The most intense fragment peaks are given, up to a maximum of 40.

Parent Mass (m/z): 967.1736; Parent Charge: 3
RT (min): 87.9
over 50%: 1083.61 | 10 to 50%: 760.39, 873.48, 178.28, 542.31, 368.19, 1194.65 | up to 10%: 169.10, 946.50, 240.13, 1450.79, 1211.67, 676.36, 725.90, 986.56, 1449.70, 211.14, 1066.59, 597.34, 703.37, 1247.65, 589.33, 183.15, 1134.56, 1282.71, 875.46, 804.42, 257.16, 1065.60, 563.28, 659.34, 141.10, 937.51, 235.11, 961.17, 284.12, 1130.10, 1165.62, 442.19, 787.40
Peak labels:
y6: 589.33
y7: 703.37
y8: 760.39
y9: 873.48
y10: 986.56
y11: 1083.61
y11 2+: 542.31
y12: 1211.67
y13: 1282.71
y15: 1450.79
y15 2+: 725.90
b2: 235.11
b5: 563.28
b6: 676.36
b7: 804.42
b8: 875.46
b9: 946.50
b11: 1134.56
b12: 1247.65
b14: 1449.70
y11-H2O: 1065.60
y11-NH3: 1066.59
y12-NH3: 1194.65
y12-H2O 2+: 597.34
b6-NH3: 659.34
b7-NH3: 787.40
prec-H2O 3+: 961.17
int. PA-CO: 141.10
int. PA: 169.10
int. PL-CO: 183.15
int. PL: 211.14
int. PAA: 240.13
int. DPA: 284.12
int. PAAQ: 368.19
Shortlist:
#1 YALTNIQAAMGLSDPAAQPLLGNGSANIK (almost certain, 99%)
Elemental formula: C126H207N35O41S | Matched intensity: 91% | Cleavages seen: 17 of 28 | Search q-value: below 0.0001 | Protein match: Amyloid beta precursor protein binding family B member 2 (APBB2, Q92870) | Location: 70-98 | Taxon: Homo sapiens | Neutral mass: 2898.499 Da | Stretches of unproven order: Y1-A2, L3-N5, M10-G11, S13-D14, P15-A16, G24-K29

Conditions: Sample from Homo sapiens. Sample details: strain: U2OS; material: cells; genotype: overexpression of TMEM55B-GFP; extract: GFP immunoprecipitation, gel bands. The sample was digested using trypsin. Instrument: Orbitrap Fusion Lumos; fragmentation: HCD.